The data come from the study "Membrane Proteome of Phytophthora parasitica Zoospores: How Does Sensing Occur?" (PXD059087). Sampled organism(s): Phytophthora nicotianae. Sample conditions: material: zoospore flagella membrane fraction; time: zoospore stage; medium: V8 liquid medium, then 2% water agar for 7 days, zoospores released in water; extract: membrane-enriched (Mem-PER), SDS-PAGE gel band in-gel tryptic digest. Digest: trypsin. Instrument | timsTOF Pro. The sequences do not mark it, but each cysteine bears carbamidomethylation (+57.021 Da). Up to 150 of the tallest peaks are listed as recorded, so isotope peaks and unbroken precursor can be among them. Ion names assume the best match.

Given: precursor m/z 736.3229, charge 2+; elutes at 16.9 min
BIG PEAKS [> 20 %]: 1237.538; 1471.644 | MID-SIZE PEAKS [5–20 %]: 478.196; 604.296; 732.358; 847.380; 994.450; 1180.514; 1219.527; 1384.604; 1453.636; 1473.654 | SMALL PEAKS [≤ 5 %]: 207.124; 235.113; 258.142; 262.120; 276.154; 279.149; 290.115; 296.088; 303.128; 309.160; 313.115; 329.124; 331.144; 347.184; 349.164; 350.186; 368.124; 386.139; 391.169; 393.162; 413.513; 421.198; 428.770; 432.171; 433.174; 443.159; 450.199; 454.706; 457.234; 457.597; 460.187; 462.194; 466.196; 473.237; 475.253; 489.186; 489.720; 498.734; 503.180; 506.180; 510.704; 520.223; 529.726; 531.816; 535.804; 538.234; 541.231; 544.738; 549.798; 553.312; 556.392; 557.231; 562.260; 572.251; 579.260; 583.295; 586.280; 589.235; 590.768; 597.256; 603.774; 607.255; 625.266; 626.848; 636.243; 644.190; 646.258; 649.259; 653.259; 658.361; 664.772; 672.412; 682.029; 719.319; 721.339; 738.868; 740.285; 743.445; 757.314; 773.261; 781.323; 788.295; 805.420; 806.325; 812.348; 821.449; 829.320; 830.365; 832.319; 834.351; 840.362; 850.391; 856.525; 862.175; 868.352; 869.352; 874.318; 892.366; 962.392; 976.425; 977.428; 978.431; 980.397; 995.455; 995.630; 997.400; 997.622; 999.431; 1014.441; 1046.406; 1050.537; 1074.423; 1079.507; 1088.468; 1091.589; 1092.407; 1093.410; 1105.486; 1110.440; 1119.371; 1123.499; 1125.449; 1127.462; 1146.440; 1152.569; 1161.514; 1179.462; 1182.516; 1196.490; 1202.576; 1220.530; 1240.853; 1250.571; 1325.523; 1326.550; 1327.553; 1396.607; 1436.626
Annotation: y2 +EK (276.154) | y4 +QA (475.253) | y5 +E (604.296) | y6 +Q (732.358) | y7 +D (847.380) | y8 +F (994.450) | y9 +E (1123.499) | y10 +G (1180.514) | y10++ (590.768) | y11 +G (1237.538) | y12 +F (1384.604) | b2 +SF (235.113) | b5 +GGE (478.196) | b6 +F (625.266) | b7 +D (740.285) | b8 +Q (868.352) | b9 +E (997.400) | b10 +Q (1125.449) | b11 +A (1196.490) | b12 +E (1325.523) | y2-H2O (258.142) | y5-H2O (586.280) | y7-NH3 (830.365) | y8-NH3 (977.428) | y9-H2O (1105.486) | y11-H2O (1219.527) | b4-H2O (331.144) | b5-H2O (460.187) | b6-H2O (607.255) | b11-NH3 (1179.462) | a5 (450.199) | prec (1471.644) | int. FGG (262.120) | b8 isotope (869.352) | y8 isotope (995.455) | y11-H2O isotope (1220.530)
Top hit: SFGGEFDQEQAEK
Certainty: secure
Calculated monoisotopic mass: 1470.6263 Da
Error: +3.4 ppm
Explained intensity: 78%
Bonds covered: 12 of 12
Neutral mass: 1470.631 Da
Order taken from the database: none